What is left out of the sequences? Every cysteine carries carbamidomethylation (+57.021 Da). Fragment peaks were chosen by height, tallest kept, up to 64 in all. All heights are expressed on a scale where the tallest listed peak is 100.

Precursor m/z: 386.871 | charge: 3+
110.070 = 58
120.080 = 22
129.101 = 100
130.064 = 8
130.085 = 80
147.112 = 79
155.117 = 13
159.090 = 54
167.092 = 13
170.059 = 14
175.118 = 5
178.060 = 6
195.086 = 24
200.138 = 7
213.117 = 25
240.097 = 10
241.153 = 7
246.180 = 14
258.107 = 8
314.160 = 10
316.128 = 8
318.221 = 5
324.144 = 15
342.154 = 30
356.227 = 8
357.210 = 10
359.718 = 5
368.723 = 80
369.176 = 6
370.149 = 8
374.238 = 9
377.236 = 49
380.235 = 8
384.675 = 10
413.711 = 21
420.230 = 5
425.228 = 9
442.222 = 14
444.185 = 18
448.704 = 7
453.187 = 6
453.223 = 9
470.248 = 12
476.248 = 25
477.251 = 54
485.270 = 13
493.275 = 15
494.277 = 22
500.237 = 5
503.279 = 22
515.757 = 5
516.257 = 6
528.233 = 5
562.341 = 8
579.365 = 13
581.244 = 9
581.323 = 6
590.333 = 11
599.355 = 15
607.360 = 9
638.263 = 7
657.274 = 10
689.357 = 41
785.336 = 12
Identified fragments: 147.112 y1+ +K, 246.180 y2+ +V, 374.238 y3+ +Q, 503.279 y4+ +E, 689.357 y5+ +W, 413.711 y6++ +H, 442.222 y7++ +G, 515.757 y8++ +F, 470.248 b4+, 129.101 y1-H2O+, 130.085 y1-NH3+, 356.227 y3-H2O+, 357.210 y3-NH3+, 485.270 y4-H2O+, 453.223 b4-NH3+, 384.675 b6-NH3++, 448.704 b7-NH3++, 342.154 internal FGH, 444.185 internal WEQ, 453.187 internal HWE, 528.233 internal FGHW, 581.244 internal HWEQ, 110.070 immonium H, 120.080 immonium F, 159.090 immonium W, 516.257 y8++ M+1
Ranked matches:
- KFGHWEQVK (prob. 0.99)
Modifications: none | Monoisotopic mass: 1157.5982 Da | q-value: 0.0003 | From protein: AMP-dependent synthetase and ligase (Fjoh_4728, A5FAN8) | Position in protein: 542-550 | Taxon: Flavobacterium johnsoniae | Precursor neutral mass: 1157.591 Da | Stretches of unproven order: none

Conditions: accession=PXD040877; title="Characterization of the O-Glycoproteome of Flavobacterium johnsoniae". The sample was sourced from Flavobacterium johnsoniae UW101. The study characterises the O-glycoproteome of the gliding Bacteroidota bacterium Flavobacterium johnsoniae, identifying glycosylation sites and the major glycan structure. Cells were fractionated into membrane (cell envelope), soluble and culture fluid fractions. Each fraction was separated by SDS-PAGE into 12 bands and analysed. Conditions of this sample: strain: UW101; material: soluble fraction; extract: SDS-PAGE gel bands, trypsin digest. Digest: trypsin. Instrument | Orbitrap Fusion Lumos.